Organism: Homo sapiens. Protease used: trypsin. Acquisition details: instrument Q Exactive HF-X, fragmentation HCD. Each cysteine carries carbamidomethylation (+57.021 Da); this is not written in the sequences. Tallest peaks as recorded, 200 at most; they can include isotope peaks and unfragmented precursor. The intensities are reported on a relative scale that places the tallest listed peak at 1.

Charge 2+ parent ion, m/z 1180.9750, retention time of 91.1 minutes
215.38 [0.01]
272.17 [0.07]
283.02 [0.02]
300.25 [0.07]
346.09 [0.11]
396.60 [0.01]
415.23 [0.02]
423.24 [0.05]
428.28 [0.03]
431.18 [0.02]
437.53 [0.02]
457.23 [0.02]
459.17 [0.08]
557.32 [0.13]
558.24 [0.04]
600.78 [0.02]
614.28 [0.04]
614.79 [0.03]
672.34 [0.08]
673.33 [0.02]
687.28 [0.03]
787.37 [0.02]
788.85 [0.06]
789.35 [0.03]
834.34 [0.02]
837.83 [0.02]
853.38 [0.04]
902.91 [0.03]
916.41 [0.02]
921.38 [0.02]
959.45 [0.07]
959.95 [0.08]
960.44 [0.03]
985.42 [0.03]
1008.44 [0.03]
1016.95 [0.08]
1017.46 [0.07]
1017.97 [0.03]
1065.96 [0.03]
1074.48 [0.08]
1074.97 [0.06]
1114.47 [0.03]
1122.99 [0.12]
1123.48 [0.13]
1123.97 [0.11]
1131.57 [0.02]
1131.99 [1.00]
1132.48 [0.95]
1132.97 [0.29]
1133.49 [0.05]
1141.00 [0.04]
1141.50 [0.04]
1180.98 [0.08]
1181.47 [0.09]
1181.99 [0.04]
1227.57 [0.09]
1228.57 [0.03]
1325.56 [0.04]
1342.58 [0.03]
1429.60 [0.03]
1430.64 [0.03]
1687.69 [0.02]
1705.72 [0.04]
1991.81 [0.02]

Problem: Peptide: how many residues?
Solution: Residues: 19.

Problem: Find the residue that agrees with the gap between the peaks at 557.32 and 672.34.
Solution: Measured gap 115.02 versus residue mass 115.03: a match to aspartate (D).

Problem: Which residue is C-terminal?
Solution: Arginine, written R.

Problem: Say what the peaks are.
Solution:
m/z 272.17: y2
m/z 428.28: y3
m/z 557.32: y4
m/z 672.34: y5
m/z 787.37: y6
m/z 916.41: y7
m/z 1325.56: y10
m/z 837.83: y13++
m/z 1008.44: y16++
m/z 1065.96: y17++
m/z 346.09: b3
m/z 459.17: b4
m/z 558.24: b5
m/z 687.28: b6
m/z 834.34: b7
m/z 921.38: b8
m/z 985.42: y8-H3PO4
m/z 1114.47: y9-H3PO4
m/z 1227.57: y10-H3PO4
m/z 614.28: y10-H3PO4++
m/z 1342.58: y11-H3PO4
m/z 1429.60: y12-H3PO4
m/z 788.85: y13-H3PO4++
m/z 1705.72: y14-H3PO4
m/z 853.38: y14-H3PO4++
m/z 902.91: y15-H3PO4++
m/z 959.45: y16-H3PO4++
m/z 1016.95: y17-H3PO4++
m/z 1074.48: y18-H3PO4++
m/z 1991.81: b17-H3PO4
m/z 431.18: a4
m/z 1131.99: precursor-H3PO4++
m/z 1180.98: precursor++
m/z 457.23: int DLVE
m/z 789.35: y13-H3PO4++ isotope
m/z 959.95: y16-H3PO4++ isotope
m/z 960.44: y16-H3PO4++ 2nd isotope
m/z 1017.46: y17-H3PO4++ isotope
m/z 1017.97: y17-H3PO4++ 2nd isotope
m/z 1132.48: precursor-H3PO4++ isotope
m/z 1228.57: y10-H3PO4 isotope

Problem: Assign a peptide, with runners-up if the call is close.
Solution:
* DDDLVEFSDLES[Phospho]EDDERPR [secure, 99%]

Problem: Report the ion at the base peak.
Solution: Assignment for m/z 1131.99: precursor-H3PO4++, i.e. the whole peptide after loss of phosphoric acid.

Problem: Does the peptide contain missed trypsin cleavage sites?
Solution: No.

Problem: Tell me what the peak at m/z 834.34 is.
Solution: At m/z 834.34: b7, corresponding to the first 7 residues (DDDLVEF), charge 1+.

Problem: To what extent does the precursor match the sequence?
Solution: Since the calculated m/z is 1180.9737, the error works out to +1.1 ppm.